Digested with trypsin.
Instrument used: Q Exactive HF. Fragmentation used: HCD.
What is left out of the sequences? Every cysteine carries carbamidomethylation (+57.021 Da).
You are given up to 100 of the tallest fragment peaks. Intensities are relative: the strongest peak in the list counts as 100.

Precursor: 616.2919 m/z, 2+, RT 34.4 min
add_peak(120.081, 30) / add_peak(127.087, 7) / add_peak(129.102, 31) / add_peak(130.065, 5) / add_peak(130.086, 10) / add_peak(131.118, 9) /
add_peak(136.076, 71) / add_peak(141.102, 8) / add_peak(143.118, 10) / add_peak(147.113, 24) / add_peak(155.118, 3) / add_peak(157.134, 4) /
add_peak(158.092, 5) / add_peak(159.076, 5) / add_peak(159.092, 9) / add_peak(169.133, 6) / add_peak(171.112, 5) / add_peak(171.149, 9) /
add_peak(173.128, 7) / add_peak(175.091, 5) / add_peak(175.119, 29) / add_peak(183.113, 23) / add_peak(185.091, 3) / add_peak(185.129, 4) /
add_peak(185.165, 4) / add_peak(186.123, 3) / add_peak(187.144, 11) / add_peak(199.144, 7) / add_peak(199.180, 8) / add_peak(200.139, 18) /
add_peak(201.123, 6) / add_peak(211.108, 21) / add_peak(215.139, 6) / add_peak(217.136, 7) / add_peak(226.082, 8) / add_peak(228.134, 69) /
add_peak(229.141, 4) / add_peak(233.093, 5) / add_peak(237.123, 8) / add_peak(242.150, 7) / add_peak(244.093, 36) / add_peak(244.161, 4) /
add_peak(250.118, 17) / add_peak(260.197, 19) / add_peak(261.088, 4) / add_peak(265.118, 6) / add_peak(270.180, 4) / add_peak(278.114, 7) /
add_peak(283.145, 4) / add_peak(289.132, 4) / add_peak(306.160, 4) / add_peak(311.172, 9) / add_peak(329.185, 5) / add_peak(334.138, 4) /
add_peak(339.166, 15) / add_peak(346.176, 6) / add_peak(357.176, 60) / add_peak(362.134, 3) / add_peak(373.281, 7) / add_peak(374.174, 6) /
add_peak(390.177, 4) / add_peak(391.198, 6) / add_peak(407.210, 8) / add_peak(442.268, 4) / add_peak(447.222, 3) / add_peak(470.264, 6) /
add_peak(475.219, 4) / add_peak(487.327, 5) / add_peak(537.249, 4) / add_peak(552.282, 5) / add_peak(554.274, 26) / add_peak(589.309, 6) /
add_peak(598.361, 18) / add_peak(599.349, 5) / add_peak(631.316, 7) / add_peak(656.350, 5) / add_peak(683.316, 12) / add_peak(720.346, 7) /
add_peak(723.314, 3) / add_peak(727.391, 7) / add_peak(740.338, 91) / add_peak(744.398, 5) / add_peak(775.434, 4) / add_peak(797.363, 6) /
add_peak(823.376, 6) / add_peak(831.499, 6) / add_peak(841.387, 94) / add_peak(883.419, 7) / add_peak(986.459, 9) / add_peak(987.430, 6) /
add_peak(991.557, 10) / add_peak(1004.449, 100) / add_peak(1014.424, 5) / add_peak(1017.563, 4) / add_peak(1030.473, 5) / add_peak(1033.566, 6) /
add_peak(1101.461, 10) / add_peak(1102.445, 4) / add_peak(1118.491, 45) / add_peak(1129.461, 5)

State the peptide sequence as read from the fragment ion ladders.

For the precursor at m/z 616.2919 in charge state 2+, the neutral mass is 1230.569 Da.

Start at 19.018 (water plus a proton) and follow the y series from the C-terminus:
y1 175.119: +156.101 = R
y2 306.160: +131.041 = M
y3 407.210: +101.050 = T
y4 554.274: +147.064 = F
y5 683.316: +129.042 = E
y6 740.338: +57.022 = G
y7 841.387: +101.049 = T
y8 1004.449: +163.062 = Y
y9 1118.491: +114.042 = N
Delta (MH+ - last y): 113.09 = L/I

b series, read from the N-terminus, beginning at a proton (1.007):
b2 228.134: +227.127 = maybe A + R, or L/I + N, or Q + V; order not shown
b3 391.198: +163.064 = Y

The assignment is INYTGEFTMR, and calculation gives its mass as 1230.570 Da. Caveat: nothing in these steps tells L from I.

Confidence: 99%
Fragment ions:
| m/z | ion |
|---|---|
| 120.081 | immonium F |
| 136.076 | immonium Y |
| 158.092 | y1-NH3 |
| 159.076 | int(TG) |
| 175.119 | y1 |
| 200.139 | a2 |
| 211.108 | b2-NH3 |
| 228.134 | b2 |
| 233.093 | int(TM) |
| 237.123 | int(YT-CO) |
| 250.118 | int(NY-CO) |
| 265.118 | int(YT) |
| 278.114 | int(NY) |
| 289.132 | y2-NH3 |
| 306.160 | y2 |
| 334.138 | int(GEF) |
| 374.174 | b3-NH3 |
| 390.177 | y3-NH3 |
| 391.198 | b3 |
| 407.210 | y3 |
| 475.219 | b4-NH3 |
| 537.249 | y4-NH3 |
| 554.274 | y4 |
| 683.316 | y5 |
| 723.314 | y6-NH3 |
| 740.338 | y6 |
| 823.376 | y7-H2O |
| 841.387 | y7 |
| 987.430 | y8-NH3 |
| 1004.449 | y8 |
| 1101.461 | y9-NH3 |
| 1118.491 | y9 |